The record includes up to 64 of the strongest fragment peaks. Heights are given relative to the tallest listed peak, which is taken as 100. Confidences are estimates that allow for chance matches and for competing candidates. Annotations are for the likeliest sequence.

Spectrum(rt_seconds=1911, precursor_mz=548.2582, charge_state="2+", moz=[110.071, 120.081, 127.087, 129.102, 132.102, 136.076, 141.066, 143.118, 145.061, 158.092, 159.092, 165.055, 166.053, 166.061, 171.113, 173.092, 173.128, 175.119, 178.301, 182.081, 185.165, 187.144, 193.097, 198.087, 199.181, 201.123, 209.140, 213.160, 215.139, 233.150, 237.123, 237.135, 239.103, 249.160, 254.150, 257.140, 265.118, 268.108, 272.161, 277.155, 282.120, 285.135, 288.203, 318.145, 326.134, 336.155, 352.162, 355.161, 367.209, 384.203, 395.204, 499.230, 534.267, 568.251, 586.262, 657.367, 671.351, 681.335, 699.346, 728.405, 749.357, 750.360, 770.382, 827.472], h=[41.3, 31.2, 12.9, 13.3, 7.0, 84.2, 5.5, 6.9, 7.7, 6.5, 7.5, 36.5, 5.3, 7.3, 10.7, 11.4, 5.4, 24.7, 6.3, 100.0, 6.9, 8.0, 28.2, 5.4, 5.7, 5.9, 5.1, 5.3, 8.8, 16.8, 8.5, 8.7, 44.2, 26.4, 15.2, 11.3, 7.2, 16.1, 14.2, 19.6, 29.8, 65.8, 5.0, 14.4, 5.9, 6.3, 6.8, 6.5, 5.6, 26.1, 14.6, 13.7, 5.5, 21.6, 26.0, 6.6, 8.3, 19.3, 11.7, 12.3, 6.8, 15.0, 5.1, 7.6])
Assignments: 182.081 = y1 +Y | 239.103 = y2 +G | 326.134 = y3 +S | 285.135 = b2 +FH | 384.203 = b3 +V | 499.230 = b4 +D | 586.262 = b5 +S | 699.346 = b6 +I | 770.382 = b7 +A | 568.251 = b5-H2O | 681.335 = b6-H2O | 257.140 = a2 | 671.351 = a6 | 145.061 = int SG | 173.128 = int SI-CO | 201.123 = int SI | 209.140 = int HV-CO | 237.135 = int HV | 254.150 = int SIA-H2O | 272.161 = int SIA | 352.162 = int HVD | 110.071 = H immonium | 120.081 = F immonium | 136.076 = Y immonium
Peptide call: FHVDSIASGY (high)
Mods: none | Molecular formula: C50H70N12O16 | Explained intensity: 56% | Backbone bonds with an ion: 8 of 9 | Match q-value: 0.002 | Precursor neutral mass: 1094.502 Da | Peptide ends: one end was not made by the enzyme | Residues the ladder does not order: F1-H2

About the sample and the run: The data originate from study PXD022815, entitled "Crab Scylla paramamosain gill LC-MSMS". Material from Scylla paramamosain was analysed. Protease used: trypsin. The instrument was Orbitrap Fusion Lumos, and the fragmentation method was HCD.